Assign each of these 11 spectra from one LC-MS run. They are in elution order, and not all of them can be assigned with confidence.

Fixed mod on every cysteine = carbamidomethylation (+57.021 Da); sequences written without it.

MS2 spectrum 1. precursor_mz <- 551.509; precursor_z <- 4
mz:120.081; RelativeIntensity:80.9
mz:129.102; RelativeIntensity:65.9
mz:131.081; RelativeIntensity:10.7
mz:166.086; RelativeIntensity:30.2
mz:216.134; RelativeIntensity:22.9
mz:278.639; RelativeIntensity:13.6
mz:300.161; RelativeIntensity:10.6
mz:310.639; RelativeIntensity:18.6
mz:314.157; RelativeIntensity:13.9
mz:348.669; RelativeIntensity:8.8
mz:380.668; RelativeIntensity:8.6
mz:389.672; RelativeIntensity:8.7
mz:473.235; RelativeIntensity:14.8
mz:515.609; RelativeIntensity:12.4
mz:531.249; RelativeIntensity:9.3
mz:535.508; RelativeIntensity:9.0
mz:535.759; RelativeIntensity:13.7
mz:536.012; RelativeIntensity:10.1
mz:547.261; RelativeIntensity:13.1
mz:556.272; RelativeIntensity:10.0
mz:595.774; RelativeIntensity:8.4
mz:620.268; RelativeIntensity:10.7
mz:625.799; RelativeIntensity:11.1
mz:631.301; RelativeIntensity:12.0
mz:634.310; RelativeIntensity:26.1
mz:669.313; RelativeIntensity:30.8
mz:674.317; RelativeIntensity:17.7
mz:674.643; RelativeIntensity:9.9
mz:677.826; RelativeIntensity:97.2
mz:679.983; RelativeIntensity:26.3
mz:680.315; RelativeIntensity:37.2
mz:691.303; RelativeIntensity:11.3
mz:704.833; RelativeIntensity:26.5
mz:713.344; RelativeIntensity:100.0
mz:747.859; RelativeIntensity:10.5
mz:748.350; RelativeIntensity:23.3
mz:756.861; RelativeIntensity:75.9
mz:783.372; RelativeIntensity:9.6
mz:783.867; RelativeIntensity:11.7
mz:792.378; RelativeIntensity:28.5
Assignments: imm F (120.081); y1 (166.086); b2 (216.134); b5(2+) (310.639); b7-H2O(2+) (380.668); b7(2+) (389.672); b4 (473.235); precursor-CH4SO(4+) (535.508); precursor-CH4SO(4+) iso1 (535.759); precursor-CH4SO(4+) iso2 (536.012); b5-CH4SO (556.272); b5 (620.268); y12-NH3(2+) (625.799); y12(2+) (634.310); y13-NH3(2+) (669.313); y13(2+) (677.826); b20(3+) (679.983); b20(3+) iso1 (680.315); b6 (691.303); y14-NH3(2+) (704.833); y14(2+) (713.344); y15-H2O(2+) (747.859); y15-NH3(2+) (748.350); y15(2+) (756.861); y16-H2O(2+) (783.372); y16-NH3(2+) (783.867); y16(2+) (792.378)
Leading candidate: SKQEM(+15.99)ASASSSQR(+28.03)GRSGSGNF (confidence 0.20) or SKQEM(+15.99)ASASSSQRGR(+28.03)SGSGNF (confidence 0.20)
The doubt is over which residue is modified.

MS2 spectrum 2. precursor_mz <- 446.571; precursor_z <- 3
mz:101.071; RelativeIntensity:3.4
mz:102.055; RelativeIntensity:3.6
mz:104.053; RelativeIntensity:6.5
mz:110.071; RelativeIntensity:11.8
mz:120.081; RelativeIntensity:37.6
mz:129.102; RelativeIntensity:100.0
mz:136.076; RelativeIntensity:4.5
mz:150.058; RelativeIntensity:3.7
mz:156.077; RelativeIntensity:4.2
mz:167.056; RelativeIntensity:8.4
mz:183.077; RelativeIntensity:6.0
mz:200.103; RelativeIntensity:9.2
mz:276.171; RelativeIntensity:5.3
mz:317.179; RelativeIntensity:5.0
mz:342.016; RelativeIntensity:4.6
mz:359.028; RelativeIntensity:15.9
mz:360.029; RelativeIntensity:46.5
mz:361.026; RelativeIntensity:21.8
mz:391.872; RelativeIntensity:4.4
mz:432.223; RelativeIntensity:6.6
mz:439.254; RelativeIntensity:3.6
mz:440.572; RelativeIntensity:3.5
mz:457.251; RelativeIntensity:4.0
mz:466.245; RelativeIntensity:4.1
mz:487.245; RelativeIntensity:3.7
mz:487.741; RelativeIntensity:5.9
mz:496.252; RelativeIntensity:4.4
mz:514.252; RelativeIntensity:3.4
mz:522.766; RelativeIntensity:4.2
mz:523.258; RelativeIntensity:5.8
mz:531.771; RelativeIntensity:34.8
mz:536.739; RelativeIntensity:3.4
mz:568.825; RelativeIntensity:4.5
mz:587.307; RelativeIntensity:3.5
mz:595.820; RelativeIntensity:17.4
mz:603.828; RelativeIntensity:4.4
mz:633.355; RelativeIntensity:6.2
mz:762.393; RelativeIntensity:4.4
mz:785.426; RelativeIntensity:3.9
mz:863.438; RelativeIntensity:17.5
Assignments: imm Q (101.071); imm E (102.055); imm M (104.053); imm F (120.081); y1 (150.058); b2 (276.171); y5(2+) (317.179); y7(2+) (432.223); precursor-H2O(3+) (440.572); b4-H2O (457.251); y8-H2O(2+) (487.245); y8-NH3(2+) (487.741); y8(2+) (496.252); y9-H2O(2+) (522.766); y9-NH3(2+) (523.258); y9(2+) (531.771); y10-NH3(2+) (587.307); y10(2+) (595.820); y5 (633.355); y6 (762.393); y7 (863.438)
Leading candidate: FKAQTEARKQM (confidence 0.99)

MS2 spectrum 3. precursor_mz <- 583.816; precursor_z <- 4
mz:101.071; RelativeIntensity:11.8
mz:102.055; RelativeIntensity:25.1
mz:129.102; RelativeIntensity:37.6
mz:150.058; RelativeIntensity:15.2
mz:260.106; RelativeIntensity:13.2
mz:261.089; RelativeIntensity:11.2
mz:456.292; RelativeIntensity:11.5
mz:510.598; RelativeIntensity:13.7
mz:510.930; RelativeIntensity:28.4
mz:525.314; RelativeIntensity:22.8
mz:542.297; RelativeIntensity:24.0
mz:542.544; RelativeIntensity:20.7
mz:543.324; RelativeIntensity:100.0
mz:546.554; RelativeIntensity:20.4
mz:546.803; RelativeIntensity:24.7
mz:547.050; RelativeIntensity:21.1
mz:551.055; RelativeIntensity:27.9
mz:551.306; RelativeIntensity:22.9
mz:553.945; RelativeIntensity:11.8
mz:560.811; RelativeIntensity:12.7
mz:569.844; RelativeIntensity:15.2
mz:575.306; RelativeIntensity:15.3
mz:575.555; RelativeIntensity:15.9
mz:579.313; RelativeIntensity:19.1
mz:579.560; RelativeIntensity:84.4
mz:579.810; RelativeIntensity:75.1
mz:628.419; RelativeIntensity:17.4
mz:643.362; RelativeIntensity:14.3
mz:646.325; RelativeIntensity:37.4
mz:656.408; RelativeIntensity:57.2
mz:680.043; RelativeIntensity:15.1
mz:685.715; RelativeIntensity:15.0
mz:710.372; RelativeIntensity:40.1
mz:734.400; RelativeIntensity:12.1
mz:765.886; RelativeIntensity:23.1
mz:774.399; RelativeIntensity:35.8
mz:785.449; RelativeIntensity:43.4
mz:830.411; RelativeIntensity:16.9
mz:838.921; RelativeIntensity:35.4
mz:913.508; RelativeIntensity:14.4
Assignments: imm Q (101.071); imm E (102.055); y1 (150.058); y2-H2O (260.106); y2-NH3 (261.089); b4 (456.292); b5-H2O (525.314); b5 (543.324); precursor-H2O(4+) (579.313); precursor-NH3(4+) (579.560); precursor-NH3(4+) iso1 (579.810); y10(2+) (646.325); b6 (656.408); b17(3+) (685.715); y11(2+) (710.372); y12-NH3(2+) (765.886); y12(2+) (774.399); b7 (785.449); y13-NH3(2+) (830.411); y13(2+) (838.921); b8 (913.508)
Leading candidate: RVISSIEQKTERNEKKQQM (confidence 0.90)

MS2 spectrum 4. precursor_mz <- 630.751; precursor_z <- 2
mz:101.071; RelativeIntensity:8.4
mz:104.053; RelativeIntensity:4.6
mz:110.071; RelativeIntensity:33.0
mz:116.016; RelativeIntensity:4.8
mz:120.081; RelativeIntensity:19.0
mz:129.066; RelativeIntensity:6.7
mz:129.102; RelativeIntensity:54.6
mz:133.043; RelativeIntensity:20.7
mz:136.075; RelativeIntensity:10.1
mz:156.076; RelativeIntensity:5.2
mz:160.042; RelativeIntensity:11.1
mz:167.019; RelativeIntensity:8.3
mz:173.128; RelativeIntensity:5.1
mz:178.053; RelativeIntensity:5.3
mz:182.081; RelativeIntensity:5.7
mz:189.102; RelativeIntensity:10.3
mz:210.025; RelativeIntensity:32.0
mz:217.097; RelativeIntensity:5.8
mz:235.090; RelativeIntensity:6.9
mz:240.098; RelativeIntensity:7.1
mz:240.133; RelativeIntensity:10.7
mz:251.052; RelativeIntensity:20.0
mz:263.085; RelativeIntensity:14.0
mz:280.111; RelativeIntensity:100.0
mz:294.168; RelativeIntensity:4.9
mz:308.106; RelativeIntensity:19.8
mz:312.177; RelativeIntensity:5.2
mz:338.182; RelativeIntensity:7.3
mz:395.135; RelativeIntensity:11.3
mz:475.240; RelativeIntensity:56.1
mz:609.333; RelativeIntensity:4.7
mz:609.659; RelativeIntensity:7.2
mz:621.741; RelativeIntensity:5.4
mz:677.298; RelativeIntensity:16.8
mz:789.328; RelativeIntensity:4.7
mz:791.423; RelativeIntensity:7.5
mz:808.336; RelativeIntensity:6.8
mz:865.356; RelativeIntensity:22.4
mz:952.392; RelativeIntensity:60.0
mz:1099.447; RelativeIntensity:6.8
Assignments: imm M (104.053); imm H (110.071); imm F (120.081); a1 (133.043); imm Y (136.075); y1 (182.081); a2 (280.111); internal-HR (294.168); b2 (308.106); y2 (338.182); b3 (395.135); y3 (475.240); precursor-NH3(2+) (621.741); y5 (677.298); y6 (808.336); y7 (865.356); y8 (952.392)
Leading candidate: CFSGMSDHRY at M+1 (confidence 0.99)

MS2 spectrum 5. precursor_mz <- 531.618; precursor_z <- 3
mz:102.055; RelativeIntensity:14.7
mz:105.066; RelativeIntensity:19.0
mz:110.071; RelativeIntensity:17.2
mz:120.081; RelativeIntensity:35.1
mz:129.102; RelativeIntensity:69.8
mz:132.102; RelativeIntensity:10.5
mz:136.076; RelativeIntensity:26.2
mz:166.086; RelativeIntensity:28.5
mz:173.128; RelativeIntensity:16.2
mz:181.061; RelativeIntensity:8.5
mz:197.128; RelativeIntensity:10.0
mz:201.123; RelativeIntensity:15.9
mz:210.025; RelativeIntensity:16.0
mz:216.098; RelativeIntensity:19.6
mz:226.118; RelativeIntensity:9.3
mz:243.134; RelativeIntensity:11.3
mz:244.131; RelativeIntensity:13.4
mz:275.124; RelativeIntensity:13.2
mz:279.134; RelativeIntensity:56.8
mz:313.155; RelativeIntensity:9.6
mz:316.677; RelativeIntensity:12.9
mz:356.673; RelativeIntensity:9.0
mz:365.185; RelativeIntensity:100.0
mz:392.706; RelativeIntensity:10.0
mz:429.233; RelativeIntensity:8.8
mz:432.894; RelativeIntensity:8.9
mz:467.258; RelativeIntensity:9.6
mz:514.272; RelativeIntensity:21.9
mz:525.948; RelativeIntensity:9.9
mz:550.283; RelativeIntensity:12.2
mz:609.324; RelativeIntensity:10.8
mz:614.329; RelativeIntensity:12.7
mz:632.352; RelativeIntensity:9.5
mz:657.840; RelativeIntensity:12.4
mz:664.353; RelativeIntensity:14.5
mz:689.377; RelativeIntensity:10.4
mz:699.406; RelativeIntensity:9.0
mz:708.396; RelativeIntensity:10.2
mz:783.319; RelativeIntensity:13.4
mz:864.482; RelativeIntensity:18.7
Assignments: imm F (120.081); y1 (166.086); b2 (216.098); b6-NH3(2+) (356.673); b6(2+) (365.185); internal-KRNN(+0.98) (514.272); precursor-NH3(3+) (525.948); b10(2+) (550.283); y5 (609.324); b12(2+) (657.840); y12(2+) (689.377); y6 (708.396); y8 (864.482)
Leading candidate: SQKRNN(+0.98)GVVDKSLF (confidence 0.75) or SQKRN(+0.98)NGVVDKSLF (confidence 0.25)
The doubt is over which residue is modified.

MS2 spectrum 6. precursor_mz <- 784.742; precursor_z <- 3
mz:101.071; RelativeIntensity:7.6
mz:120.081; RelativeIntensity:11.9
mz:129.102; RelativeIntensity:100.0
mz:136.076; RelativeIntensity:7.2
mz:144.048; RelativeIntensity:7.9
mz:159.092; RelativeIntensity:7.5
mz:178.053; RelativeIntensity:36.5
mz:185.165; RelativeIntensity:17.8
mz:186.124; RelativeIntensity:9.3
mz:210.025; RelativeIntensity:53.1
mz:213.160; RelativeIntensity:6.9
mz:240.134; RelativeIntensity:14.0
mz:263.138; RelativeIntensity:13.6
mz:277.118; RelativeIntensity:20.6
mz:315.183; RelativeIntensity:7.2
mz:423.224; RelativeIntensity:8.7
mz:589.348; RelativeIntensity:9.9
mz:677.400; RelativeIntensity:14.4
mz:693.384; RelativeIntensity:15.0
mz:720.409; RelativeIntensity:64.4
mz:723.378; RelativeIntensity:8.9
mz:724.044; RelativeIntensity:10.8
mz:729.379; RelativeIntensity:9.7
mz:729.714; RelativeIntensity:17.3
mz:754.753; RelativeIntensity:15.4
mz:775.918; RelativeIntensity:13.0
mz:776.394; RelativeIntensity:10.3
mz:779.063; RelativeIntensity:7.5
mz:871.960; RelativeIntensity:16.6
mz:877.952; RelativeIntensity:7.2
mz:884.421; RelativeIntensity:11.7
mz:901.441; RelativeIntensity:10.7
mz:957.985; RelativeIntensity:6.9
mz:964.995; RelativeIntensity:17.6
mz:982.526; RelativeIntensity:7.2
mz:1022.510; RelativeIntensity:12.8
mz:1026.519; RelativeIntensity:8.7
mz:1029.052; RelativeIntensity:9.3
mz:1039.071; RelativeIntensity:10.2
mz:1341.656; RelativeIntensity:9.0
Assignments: imm Q (101.071); imm F (120.081); imm W (159.092); a2 (185.165); b2 (213.160); y2-H2O (277.118); y3 (423.224); b12(2+) (693.384); b15(2+) (871.960); b16(2+) (964.995); b17(2+) (1029.052)
Leading candidate: VIQKEKKSCGQVVEEWKEF at M+1 (confidence 0.90)

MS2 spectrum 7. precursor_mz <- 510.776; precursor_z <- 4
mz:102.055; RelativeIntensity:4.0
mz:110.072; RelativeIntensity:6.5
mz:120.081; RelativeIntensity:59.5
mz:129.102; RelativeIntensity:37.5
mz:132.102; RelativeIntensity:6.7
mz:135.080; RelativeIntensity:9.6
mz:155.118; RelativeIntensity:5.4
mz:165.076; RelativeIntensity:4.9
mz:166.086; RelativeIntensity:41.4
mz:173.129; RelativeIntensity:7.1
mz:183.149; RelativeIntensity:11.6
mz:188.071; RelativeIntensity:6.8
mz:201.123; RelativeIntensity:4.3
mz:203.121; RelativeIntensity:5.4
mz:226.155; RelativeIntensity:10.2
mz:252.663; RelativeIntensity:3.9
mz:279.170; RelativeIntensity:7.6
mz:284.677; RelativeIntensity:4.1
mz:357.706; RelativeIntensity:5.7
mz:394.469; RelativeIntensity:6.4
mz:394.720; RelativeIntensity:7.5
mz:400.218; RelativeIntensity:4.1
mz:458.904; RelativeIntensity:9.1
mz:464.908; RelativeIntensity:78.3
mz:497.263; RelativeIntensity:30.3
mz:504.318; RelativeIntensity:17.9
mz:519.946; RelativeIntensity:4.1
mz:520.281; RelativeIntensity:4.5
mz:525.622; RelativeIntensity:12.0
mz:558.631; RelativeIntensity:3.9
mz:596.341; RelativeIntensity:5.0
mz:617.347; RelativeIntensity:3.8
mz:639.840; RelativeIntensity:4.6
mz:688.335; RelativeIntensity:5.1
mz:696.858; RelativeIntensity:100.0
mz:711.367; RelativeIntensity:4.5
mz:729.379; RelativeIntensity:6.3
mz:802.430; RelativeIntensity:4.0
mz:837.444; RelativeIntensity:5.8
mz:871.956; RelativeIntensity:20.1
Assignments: imm E (102.055); imm H (110.072); imm F (120.081); y1 (166.086); internal-SI-CO (173.129); internal-SI (201.123); y2 (279.170); b12(3+) (464.908); b13(3+) (497.263); b15(3+) (558.631); b11(2+) (639.840); b12(2+) (696.858); b15(2+) (837.444); b16-H2O(2+) (871.956)
Leading candidate: REHQKGRPTSTNPIASIF at M+1 (confidence 0.90)

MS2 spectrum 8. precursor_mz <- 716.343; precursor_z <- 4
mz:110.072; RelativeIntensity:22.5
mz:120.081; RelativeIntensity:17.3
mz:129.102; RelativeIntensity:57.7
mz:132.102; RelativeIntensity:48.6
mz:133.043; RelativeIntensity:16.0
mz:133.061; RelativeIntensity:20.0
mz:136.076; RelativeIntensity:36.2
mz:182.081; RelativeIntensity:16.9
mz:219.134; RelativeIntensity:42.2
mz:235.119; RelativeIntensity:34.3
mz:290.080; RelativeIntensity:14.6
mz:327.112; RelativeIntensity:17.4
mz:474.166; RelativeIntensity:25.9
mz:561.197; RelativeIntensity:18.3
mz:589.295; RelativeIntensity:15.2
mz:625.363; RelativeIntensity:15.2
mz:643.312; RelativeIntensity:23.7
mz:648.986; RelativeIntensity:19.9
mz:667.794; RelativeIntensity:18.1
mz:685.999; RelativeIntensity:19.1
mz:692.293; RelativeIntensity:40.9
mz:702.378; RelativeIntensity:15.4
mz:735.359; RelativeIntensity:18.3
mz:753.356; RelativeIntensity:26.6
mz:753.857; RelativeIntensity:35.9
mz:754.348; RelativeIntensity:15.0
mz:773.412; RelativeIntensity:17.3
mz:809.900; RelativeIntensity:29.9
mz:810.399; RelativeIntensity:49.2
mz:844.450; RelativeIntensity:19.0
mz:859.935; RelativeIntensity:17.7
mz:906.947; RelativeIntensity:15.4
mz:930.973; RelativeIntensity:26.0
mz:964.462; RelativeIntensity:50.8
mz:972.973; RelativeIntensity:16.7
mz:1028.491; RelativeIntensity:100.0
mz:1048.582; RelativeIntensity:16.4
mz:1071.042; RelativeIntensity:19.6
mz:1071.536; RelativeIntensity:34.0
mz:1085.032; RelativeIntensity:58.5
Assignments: y1 (132.102); imm C(cam) (133.043); imm Y (136.076); y2 (219.134); internal-CE (290.080); internal-PSCE (474.166); internal-PSCES (561.197); b16(3+) (643.312); b17(3+) (685.999); y6 (692.293); b12(2+) (735.359); b15(2+) (906.947); b16(2+) (964.462); b17(2+) (1028.491); b18(2+) (1085.032)
Leading candidate: YSNISKDRRYADLTEDQLPSCESL at M+2 (confidence 0.90)

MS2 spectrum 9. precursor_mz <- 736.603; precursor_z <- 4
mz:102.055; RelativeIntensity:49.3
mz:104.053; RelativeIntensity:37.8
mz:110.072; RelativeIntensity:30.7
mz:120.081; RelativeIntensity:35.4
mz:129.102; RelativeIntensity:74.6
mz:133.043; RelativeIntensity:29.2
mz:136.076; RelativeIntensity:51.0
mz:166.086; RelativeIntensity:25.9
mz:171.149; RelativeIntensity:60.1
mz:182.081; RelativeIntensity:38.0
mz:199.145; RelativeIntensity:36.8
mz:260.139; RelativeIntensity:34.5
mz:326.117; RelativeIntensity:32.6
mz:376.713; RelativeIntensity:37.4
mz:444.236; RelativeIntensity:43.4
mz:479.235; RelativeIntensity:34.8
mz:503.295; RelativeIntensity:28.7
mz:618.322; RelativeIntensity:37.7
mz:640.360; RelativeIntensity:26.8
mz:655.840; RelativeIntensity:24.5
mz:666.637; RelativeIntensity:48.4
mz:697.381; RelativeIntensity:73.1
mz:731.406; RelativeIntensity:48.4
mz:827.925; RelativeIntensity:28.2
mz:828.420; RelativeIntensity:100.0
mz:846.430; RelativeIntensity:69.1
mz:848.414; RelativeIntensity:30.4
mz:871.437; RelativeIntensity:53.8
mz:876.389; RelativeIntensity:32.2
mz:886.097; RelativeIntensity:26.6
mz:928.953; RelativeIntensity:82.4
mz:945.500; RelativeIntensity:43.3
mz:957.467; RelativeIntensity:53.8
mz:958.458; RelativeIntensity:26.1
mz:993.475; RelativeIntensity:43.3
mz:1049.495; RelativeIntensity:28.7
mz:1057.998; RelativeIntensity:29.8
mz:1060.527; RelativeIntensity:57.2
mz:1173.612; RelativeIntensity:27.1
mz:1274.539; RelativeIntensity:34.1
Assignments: imm E (102.055); imm M (104.053); imm H (110.072); a2 (260.139); b3 (444.236); b8(2+) (479.235); y4 (503.295); y5 (618.322); b5 (640.360); y11(2+) (655.840); b17(3+) (666.637); b6 (697.381); y6 (731.406); y14(2+) (827.925); b7 (828.420); y7 (846.430); y15(2+) (871.437); b15-H2O(2+) (876.389); y16(2+) (928.953); y8 (945.500); b8 (957.467); y17(2+) (993.475); y18(2+) (1057.998); y9 (1060.527); y10 (1173.612)
Leading candidate: TWRPVGMEEDSSEKHLDVDLDRQSL at M+1 (confidence 0.99)

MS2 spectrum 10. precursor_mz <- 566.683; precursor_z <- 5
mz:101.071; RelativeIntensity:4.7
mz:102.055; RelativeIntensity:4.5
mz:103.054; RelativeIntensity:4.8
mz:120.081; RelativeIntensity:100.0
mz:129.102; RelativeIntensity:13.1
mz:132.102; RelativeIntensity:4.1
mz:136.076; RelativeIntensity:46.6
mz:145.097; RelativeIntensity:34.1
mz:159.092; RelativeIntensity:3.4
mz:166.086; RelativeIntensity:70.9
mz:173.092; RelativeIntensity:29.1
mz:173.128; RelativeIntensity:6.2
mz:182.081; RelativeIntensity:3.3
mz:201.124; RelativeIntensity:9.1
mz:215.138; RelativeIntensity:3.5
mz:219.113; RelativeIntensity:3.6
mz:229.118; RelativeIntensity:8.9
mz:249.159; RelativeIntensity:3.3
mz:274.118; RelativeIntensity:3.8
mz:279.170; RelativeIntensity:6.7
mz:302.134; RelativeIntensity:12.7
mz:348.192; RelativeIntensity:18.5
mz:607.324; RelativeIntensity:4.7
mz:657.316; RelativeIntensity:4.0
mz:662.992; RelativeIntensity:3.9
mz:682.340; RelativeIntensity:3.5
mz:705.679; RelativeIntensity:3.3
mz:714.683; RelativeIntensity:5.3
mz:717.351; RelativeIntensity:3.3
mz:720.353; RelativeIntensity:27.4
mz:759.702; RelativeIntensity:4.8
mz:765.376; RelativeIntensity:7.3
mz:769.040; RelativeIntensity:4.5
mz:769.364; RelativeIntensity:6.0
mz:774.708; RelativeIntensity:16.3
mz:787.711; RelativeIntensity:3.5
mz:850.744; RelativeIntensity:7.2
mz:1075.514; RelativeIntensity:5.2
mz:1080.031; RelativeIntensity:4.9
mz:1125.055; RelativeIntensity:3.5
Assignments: imm Q (101.071); imm E (102.055); imm F (120.081); imm Y (136.076); a2 (145.097); y1 (166.086); b2 (173.092); internal-LD-CO (201.124); internal-LD (229.118); y2 (279.170); b3 (302.134); b11(2+) (607.324); b18(3+) (682.340); b19(3+) (720.353); b20(3+) (774.708); b22(3+) (850.744); b19(2+) (1080.031)
Leading candidate: TAEIEKIQKGDSKKDDEENYLDLF at M+1 (confidence 0.90)

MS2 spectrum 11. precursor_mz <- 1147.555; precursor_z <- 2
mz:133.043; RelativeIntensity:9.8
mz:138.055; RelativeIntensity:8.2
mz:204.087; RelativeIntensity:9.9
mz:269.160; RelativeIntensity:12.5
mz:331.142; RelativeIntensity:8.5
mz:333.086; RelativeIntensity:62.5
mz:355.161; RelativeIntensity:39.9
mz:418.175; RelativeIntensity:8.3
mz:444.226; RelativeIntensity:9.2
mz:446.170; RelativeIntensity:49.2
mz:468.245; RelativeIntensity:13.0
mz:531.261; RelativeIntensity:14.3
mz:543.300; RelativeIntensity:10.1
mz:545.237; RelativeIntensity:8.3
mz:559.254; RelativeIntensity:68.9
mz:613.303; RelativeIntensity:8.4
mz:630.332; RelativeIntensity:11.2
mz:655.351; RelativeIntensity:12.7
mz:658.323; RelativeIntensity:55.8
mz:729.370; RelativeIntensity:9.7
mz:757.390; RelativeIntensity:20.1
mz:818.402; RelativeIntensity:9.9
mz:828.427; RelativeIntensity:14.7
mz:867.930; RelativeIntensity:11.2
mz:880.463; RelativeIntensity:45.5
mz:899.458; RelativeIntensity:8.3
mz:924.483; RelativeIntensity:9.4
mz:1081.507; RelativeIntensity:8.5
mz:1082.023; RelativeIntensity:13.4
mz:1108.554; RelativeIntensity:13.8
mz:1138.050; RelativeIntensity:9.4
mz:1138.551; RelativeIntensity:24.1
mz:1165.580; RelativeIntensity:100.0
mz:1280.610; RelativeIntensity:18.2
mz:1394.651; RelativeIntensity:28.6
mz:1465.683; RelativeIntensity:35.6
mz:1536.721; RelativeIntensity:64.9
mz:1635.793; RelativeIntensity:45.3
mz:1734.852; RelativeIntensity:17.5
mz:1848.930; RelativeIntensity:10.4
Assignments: imm C(cam) (133.043); y2 (269.160); internal-GCI (331.142); b3 (333.086); a4 (418.175); internal-GCIL (444.226); b4 (446.170); a5 (531.261); b5 (559.254); a6 (630.332); y5 (655.351); b6 (658.323); b7 (757.390); y15(2+) (818.402); b8 (828.427); y16(2+) (867.930); y7 (880.463); b9 (899.458); y17(2+) (924.483); b20(2+) (1081.507); y9 (1108.554); precursor-H2O(2+) (1138.050); precursor-NH3(2+) (1138.551); y10 (1165.580); y11 (1280.610); y12 (1394.651); y13 (1465.683); y14 (1536.721); y15 (1635.793); y16 (1734.852)
Leading candidate: DGCILVVAANDGPMPQTREHL at M+1 (confidence 0.99)

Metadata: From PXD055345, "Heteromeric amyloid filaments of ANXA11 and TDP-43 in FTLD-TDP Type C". Taxon: Homo sapiens. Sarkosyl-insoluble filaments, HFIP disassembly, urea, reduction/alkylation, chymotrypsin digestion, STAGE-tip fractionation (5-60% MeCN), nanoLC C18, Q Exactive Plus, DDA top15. Experimental condition: material: prefrontal cortex, sarkosyl-insoluble filament extract; clinical group: FTLD-TDP type C; extract: sarkosyl-insoluble, chymotrypsin digest; fraction: 3. Digestion enzyme: chymotrypsin. The spectra come from Q Exactive Plus, and fragmentation was by HCD.